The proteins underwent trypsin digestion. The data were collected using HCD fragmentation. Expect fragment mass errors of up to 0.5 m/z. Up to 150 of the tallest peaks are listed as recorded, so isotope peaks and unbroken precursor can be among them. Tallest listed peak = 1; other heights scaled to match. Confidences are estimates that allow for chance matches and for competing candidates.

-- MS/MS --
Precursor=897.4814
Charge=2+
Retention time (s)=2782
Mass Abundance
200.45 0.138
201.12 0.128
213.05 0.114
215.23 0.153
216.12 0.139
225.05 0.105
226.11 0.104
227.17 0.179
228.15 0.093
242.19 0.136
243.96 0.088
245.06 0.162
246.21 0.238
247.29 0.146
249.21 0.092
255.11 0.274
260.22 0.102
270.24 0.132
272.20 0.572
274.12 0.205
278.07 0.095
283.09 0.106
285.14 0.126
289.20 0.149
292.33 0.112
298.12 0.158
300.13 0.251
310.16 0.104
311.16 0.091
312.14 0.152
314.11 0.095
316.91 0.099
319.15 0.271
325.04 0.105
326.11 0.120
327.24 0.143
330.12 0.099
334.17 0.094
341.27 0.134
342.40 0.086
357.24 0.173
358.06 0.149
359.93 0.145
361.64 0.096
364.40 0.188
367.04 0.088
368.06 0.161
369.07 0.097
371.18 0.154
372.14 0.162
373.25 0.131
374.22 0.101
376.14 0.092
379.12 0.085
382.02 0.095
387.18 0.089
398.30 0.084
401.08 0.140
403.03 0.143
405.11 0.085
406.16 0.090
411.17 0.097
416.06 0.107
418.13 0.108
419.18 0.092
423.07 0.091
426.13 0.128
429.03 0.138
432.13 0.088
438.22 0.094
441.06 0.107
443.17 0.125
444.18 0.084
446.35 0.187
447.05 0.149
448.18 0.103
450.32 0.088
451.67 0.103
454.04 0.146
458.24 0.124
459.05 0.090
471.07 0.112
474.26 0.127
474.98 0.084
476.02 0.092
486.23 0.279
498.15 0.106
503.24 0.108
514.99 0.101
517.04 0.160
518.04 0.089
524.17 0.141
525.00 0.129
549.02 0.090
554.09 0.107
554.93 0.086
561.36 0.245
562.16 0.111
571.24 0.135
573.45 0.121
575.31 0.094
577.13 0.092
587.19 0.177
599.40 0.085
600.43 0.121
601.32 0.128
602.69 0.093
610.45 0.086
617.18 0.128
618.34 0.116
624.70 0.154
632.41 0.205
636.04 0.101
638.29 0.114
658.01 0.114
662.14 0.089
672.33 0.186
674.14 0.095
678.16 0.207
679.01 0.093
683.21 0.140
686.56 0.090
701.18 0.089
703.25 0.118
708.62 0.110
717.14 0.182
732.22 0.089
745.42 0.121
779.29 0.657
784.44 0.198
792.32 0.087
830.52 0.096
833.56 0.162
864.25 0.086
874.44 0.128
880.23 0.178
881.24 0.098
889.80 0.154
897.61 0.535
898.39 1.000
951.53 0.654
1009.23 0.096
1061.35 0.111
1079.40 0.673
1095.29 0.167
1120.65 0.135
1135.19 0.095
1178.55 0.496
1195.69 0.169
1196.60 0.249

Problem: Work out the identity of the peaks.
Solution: b4 (486.23); y5 (561.36); y2 (246.21); y4 (446.35); y11 (1195.69); b3 (371.18); b2 (242.19); b10 (1120.65); y8 (874.44); y7 (745.42); b5 (599.40)

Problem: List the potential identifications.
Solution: KIEDLTGYEAIDSIVK
ID confidence: 0.99

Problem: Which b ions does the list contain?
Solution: b2, b3, b4, b5 and b10.

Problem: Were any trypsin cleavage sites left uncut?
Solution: Cleavage was missed after K1, for a total of 1.